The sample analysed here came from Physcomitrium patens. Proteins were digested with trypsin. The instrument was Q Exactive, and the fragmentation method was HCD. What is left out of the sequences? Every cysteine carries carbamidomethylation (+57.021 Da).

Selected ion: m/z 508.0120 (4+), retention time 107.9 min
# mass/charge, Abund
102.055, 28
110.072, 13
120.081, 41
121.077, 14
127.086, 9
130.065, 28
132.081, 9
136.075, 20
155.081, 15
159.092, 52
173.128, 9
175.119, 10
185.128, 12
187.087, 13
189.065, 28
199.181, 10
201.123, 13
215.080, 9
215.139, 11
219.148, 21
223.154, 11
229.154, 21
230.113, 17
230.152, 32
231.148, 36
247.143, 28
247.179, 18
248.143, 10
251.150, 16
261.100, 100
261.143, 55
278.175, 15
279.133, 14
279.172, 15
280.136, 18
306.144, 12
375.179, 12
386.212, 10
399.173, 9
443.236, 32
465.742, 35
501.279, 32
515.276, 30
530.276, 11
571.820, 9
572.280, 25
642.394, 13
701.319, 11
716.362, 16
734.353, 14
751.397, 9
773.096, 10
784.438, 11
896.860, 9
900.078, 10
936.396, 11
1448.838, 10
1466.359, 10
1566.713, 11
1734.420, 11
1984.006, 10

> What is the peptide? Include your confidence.
HIIVTHDGGVIWEEGPNR, probability 99%

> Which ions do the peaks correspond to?
159.09 (Imm-W), 465.74 (b9++), 443.24 (y4), 515.28 (b10++), 102.06 (Imm-E), 572.28 (y5), 251.15 (b2), 110.07 (Imm-H), 223.15 (a2), 1566.71 (y14), 701.32 (y6), 386.21 (y3), 175.12 (y1), 571.82 (b11++)

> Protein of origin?
CBM20 domain-containing protein (LOC112295256, A0A2K1J155), residues 114 to 131.

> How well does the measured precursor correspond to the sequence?
Theoretical m/z 508.0117; mass error +0.6 ppm.

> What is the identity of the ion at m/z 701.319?
The ion y6 gives the peak at m/z 701.319; it corresponds to the last 6 residues (EEGPNR), charge 1+.